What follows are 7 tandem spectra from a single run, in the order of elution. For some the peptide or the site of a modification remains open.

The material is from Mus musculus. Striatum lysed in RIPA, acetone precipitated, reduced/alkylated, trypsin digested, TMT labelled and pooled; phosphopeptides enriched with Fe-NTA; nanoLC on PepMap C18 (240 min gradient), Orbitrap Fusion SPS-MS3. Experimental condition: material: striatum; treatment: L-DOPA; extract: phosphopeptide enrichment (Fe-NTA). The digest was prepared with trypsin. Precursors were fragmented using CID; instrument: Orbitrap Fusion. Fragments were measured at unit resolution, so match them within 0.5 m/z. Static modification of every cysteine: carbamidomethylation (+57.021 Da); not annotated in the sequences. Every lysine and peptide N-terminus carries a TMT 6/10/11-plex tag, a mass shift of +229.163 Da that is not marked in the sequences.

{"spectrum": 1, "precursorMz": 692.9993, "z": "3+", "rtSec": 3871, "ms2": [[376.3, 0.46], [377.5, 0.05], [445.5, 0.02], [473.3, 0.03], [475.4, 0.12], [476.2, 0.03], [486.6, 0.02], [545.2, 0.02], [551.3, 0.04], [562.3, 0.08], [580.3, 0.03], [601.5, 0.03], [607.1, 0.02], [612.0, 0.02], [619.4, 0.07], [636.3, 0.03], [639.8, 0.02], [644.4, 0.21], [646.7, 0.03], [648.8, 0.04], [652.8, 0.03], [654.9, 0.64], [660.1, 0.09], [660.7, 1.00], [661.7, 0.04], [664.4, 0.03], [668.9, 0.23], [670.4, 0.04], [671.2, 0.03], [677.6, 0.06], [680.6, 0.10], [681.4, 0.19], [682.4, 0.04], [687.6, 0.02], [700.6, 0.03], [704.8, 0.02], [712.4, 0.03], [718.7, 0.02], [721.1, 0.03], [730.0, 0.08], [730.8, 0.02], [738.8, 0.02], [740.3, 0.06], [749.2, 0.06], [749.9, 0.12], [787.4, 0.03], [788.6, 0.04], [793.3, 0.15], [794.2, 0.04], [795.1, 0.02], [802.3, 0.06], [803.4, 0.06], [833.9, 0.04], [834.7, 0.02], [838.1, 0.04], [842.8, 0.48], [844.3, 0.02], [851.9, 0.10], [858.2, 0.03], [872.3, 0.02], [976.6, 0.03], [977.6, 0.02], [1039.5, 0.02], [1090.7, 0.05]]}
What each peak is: y_1+ +K = 376.3; y_2+ +V = 475.4; y_3+ +S = 562.3; y_4+ +G = 619.4; y_8++ = 551.3; b_12++ = 730.0; b_15-H2O++ = 842.8; y_11++ or b_12-H3PO4++ = 680.6; b_14-H2O++ or b_14-NH3++ = 793.3; precursor-H3PO4+++ = 660.7; y_1+ 13C = 377.5; y_2+ 13C = 476.2
Match: TGNESGSNLS[+79.9663]DSGSVK
Certainty: weak, 50%
Other contenders: TGNESGSNLSDS[+79.9663]GSVK - weak, 45%

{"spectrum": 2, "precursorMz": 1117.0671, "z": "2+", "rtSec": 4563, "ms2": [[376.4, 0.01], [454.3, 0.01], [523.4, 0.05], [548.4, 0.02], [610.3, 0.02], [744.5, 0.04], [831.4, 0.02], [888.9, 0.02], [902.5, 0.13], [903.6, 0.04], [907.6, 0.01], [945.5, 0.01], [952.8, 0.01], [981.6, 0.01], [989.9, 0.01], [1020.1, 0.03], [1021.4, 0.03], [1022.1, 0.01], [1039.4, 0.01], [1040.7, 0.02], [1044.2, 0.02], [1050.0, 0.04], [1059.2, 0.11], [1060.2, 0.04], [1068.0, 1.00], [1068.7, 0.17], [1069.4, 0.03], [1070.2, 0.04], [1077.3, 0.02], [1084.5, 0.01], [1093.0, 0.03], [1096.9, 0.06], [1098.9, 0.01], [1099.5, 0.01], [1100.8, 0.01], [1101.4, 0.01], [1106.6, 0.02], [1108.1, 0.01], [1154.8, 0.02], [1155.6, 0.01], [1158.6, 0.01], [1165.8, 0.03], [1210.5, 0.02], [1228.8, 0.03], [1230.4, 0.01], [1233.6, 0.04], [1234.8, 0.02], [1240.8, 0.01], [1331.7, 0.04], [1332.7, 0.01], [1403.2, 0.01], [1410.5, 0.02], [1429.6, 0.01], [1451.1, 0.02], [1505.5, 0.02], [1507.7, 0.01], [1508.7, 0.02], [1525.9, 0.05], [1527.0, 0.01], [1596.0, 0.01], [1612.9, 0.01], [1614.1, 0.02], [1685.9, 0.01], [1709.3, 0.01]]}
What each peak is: y_5+ = 744.5; y_7+ +AS = 902.5; y_10+ +NPD = 1228.8; y_13+ +PSL = 1525.9; b_10+ = 1331.7; b_3-H3PO4+ = 523.4; b_4-H3PO4+ = 610.3; b_7-H3PO4+ = 907.6; b_8-H3PO4+ = 1021.4; b_10-H3PO4+ = 1233.6; precursor-H3PO4++ = 1068.0; y_7+ 13C = 903.6; b_10+ 13C = 1332.7; y_13+ 13C = 1527.0
Match: SHS[+79.9663]SPSLNPDASPVTAK
Certainty: weak, 55%
Other contenders: SHSS[+79.9663]PSLNPDASPVTAK - very weak, 25%; S[+79.9663]HSSPSLNPDASPVTAK - very weak, 15%

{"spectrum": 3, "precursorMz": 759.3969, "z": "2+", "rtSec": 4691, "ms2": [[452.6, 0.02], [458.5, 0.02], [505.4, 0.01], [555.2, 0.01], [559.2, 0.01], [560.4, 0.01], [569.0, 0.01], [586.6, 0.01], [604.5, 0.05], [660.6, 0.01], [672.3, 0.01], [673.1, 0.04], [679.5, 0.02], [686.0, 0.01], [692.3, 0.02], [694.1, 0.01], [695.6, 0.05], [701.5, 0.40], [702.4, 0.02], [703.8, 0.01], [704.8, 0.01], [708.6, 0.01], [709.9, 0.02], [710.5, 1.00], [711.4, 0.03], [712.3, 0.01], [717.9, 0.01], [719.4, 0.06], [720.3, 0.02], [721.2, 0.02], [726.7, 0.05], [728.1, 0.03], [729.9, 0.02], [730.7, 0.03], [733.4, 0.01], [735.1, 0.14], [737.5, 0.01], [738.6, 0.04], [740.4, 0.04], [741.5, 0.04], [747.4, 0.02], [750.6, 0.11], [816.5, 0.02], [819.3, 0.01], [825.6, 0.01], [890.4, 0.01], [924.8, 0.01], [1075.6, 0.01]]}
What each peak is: y_3+ +VEK = 604.5; b_6-H3PO4+ = 816.5; a_5+ = 719.4; precursor-H3PO4++ = 710.5; precursor-H2O++ = 750.6
Match: DLTTSS[+79.9663]VEK
Certainty: strong, 85%
Other contenders: DLTT[+79.9663]SSVEK - very weak, 5%; DLTTS[+79.9663]SVEK - very weak, 5%
Molecular formula: C56[13C]8H111N12[15N]2O25P | Share of listed intensity explained: 49% | Order not shown by the fragments: D1-S6, V7-K9

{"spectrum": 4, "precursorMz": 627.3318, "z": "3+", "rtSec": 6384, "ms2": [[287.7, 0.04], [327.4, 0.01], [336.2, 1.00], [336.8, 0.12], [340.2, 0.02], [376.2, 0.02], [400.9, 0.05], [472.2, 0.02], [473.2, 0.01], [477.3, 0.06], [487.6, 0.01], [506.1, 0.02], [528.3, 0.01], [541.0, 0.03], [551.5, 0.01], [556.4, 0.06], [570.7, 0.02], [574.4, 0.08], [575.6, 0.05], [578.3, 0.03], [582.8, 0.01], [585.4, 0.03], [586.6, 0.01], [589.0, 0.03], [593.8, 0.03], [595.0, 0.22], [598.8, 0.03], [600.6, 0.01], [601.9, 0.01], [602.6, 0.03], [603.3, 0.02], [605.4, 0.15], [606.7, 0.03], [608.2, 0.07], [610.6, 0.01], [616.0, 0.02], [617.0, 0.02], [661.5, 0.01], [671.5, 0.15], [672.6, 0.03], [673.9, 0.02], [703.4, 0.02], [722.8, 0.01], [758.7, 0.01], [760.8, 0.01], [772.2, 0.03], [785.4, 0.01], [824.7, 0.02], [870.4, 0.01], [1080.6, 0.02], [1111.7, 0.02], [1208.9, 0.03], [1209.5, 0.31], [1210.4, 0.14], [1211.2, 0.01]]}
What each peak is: y_2+ +TK = 477.3; y_3+ +P = 574.4; y_3++ = 287.7; y_4+ +P = 671.5; y_4++ = 336.2; y_5++ +E = 400.9; y_7++ +PL = 506.1; b_9+ = 1209.5; b_9++ = 605.4; precursor-H3PO4+++ = 595.0; y_4+ 13C = 672.6; b_9+ 13C = 1210.4
Match: TADSVS[+79.9663]PLEPPTK
Certainty: strong, 95%
Other contenders: none
Molecular formula: C74[13C]8H137N16[15N]2O29P | Share of listed intensity explained: 69% | Order not shown by the fragments: T1-S6, P7-L8, T12-K13

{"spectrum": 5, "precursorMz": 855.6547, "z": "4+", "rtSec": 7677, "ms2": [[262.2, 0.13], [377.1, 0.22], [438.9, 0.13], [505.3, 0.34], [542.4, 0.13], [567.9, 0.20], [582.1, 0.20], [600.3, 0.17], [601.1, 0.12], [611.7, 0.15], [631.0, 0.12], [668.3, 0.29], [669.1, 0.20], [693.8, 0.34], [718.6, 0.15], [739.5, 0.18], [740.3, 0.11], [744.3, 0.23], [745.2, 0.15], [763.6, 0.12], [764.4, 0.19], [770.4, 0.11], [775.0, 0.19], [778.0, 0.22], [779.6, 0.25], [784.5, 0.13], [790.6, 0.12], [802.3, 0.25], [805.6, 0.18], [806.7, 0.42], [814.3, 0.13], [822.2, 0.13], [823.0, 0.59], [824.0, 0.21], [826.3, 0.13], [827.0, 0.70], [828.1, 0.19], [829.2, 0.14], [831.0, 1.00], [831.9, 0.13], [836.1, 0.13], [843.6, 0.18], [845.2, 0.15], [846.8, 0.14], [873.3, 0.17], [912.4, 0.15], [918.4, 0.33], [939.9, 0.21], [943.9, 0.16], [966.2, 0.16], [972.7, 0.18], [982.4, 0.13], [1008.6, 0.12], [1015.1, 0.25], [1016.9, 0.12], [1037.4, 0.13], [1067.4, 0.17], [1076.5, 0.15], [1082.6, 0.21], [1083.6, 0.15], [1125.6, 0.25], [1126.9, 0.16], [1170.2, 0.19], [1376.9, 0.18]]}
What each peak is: y_2+ +SR = 262.2; y_3+ +D = 377.1; y_4+ +Q = 505.3; y_5+ +Y = 668.3; y_6+ +A = 739.5; y_8+ +QD = 982.4; y_9++ +T = 542.4; y_13++ = 784.5; y_18++ = 1067.4; b_4++ = 438.9; b_7++ +PLI = 600.3; b_9++ +SV = 693.8; b_11++ +TA = 779.6; b_12++ +Q = 843.6; b_16++ = 1125.6; b_21++ = 1376.9; b_16-H3PO4++ = 1076.5; precursor-H3PO4++++ = 831.0; y_6+ 13C = 740.3
Match: TTSKPLISVTAQS[+79.9663]S[+79.9663]TESTQDAYQDSR
Certainty: very weak, 20%
Other contenders: TTSKPLISVTAQSS[+79.9663]T[+79.9663]ESTQDAYQDSR - very weak, 15%; TTSKPLISVTAQS[+79.9663]ST[+79.9663]ESTQDAYQDSR - very weak, 10%; TTSKPLISVT[+79.9663]AQS[+79.9663]STESTQDAYQDSR - very weak, 5%

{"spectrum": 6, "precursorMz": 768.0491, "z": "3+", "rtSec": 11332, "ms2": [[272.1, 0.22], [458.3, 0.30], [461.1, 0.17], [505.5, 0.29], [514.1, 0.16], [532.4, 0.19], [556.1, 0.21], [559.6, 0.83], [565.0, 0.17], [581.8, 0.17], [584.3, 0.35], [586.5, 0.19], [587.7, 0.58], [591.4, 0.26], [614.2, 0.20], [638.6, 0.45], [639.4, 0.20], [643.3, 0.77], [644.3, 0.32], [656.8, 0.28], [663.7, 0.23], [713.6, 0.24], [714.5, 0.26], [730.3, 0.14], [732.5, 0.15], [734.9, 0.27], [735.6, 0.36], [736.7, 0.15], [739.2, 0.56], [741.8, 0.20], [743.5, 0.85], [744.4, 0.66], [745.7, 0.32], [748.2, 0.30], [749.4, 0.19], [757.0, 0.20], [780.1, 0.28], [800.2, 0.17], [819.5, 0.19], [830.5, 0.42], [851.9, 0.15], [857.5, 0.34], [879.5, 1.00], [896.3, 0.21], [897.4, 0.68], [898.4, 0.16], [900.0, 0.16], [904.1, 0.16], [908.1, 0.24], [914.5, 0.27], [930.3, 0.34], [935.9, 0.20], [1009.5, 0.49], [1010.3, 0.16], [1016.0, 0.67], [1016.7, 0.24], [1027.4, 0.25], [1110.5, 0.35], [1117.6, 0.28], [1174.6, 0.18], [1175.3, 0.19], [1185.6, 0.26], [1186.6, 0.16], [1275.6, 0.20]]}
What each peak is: y_2+ +PR = 272.1; y_3+ +W = 458.3; y_5+ +GQ = 643.3; y_6+ +T = 744.4; y_7+ +L = 857.5; y_9+ +PY = 1117.6; y_9++ = 559.6; y_10+ +G = 1174.6; y_10++ = 587.7; y_11+ +T = 1275.6; y_11++ = 638.6; y_13++ +TI = 745.7; b_7+ = 1027.4; b_9+ +TG = 1185.6; b_12++ +PYL = 780.1; b_13++ +T = 830.5; b_16++ +GQW = 1016.0; b_7-H2O+ = 1009.5; b_8-H2O+ = 1110.5; b_9-H2O++ = 584.3; b_11-H2O++ = 714.5; precursor-H3PO4+++ = 735.6; y_5+ 13C = 644.3; b_9+ 13C = 1186.6
Match: TSS[+79.9663]LDTITGPYLTGQWPR
Certainty: weak, 45%
Other contenders: TS[+79.9663]SLDTITGPYLTGQWPR - weak, 40%; T[+79.9663]SSLDTITGPYLTGQWPR - very weak, 15%

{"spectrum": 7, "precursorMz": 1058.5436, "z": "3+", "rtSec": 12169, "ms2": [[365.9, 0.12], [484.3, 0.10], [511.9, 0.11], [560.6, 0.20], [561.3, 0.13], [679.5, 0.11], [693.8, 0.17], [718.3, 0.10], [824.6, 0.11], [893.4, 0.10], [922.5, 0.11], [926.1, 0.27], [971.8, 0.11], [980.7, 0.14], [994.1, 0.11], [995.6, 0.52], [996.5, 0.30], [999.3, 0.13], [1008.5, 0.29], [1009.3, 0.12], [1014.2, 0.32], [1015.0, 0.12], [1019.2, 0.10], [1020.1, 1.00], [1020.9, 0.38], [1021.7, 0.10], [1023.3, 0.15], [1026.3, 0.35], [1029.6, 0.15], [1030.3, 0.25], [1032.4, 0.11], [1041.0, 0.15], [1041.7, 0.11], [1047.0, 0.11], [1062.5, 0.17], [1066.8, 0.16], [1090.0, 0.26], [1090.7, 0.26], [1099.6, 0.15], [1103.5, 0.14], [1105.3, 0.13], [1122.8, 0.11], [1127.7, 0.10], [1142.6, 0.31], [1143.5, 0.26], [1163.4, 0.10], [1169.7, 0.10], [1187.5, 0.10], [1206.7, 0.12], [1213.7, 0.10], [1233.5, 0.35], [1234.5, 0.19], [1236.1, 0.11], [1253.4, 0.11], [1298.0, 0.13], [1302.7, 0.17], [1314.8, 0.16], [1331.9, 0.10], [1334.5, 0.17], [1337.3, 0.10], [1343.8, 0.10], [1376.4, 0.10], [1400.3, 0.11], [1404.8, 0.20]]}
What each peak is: y_6+ = 995.6; y_7+ +F = 1142.6; y_8+ +A = 1213.7; y_9+ +T = 1314.8; b_6+ = 893.4; b_9+ +QVI = 1233.5; b_13-H3PO4++ = 824.6; b_17++ or b_18-H3PO4++ = 1090.0; precursor-H3PO4+++ = 1026.3; y_6+ 13C = 996.5; y_7+ 13C = 1143.5; b_9+ 13C = 1234.5
Match: AQVHLDQVITS[+79.9663]PFNTAFPLDYMK
Certainty: moderate, 80%
Other contenders: AQVHLDQVIT[+79.9663]SPFNTAFPLDYMK - very weak, 5%